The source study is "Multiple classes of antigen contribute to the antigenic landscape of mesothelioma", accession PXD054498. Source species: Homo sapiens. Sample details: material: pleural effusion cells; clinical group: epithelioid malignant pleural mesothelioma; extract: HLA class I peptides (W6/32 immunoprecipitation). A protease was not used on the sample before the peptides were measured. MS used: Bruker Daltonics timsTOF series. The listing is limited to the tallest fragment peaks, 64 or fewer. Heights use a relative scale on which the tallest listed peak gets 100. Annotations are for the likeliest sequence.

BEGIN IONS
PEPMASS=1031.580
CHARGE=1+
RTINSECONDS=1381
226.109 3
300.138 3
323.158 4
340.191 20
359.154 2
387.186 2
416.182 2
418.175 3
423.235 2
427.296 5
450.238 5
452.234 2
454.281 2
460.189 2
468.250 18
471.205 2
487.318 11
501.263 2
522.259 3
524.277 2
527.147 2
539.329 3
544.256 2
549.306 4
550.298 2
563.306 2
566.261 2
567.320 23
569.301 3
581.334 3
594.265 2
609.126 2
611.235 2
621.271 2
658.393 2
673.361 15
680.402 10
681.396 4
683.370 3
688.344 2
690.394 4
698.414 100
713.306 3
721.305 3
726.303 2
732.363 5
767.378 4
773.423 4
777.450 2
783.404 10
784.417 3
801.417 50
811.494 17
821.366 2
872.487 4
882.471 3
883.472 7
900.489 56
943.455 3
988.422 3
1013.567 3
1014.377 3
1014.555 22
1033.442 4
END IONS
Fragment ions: 340.191 internal PNK, 468.250 internal PNKQ, 487.318 y4, 567.320 internal PNKQV, 673.361 b6, 698.414 y6, 773.423 a7, 783.404 b7-H2O, 784.417 b7-H2O isotope, 801.417 b7, 811.494 y7, 872.487 a8, 882.471 b8-H2O, 900.489 b8, 1013.567 parent-H2O, 1014.555 parent-NH3
Candidate sequences:
1) GYLPNKQVL (99%)
Modified residues: none; Theoretical neutral mass: 1030.5811 Da; Share of listed intensity explained: 71%; Backbone bonds with an ion: 6 of 8; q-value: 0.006; Protein: GTP cyclohydrolase 1 (GCH1, P30793); Location: 155-163; Precursor neutral mass: 1030.573 Da